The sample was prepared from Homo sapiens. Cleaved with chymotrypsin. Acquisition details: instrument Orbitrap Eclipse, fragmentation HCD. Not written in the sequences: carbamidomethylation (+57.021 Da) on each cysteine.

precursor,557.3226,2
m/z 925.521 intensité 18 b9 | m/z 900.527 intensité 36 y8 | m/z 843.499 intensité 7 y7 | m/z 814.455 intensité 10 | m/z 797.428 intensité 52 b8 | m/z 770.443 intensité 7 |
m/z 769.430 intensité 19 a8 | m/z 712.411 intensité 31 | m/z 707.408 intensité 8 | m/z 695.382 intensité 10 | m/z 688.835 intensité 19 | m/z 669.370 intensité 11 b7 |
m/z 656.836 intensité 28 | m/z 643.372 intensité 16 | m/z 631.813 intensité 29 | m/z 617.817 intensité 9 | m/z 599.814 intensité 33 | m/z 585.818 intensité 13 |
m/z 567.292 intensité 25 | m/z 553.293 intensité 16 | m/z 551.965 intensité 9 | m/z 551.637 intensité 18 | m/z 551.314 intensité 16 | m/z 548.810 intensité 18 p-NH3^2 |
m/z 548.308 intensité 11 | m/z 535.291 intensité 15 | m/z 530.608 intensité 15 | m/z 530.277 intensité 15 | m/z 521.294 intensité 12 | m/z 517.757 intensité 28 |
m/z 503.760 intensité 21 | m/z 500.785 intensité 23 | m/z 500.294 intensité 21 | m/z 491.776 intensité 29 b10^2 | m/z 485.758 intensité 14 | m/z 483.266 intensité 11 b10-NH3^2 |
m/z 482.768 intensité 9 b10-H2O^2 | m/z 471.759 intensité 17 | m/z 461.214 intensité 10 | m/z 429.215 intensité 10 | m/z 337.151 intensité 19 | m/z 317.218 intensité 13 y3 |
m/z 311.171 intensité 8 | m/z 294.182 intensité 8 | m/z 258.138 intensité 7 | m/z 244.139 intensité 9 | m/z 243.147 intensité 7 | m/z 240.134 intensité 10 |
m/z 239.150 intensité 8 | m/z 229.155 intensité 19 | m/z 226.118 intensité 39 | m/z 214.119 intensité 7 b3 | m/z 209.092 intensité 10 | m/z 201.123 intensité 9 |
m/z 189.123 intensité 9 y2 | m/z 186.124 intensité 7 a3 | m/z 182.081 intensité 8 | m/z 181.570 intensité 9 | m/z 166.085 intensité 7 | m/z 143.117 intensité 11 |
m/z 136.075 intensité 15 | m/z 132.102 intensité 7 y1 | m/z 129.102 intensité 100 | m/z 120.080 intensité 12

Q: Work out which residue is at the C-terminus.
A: Leucine or isoleucine, symbol L/I.

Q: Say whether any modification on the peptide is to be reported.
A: The answer is no.

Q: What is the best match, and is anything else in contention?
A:
1. GGVGERLQKGL | 0.99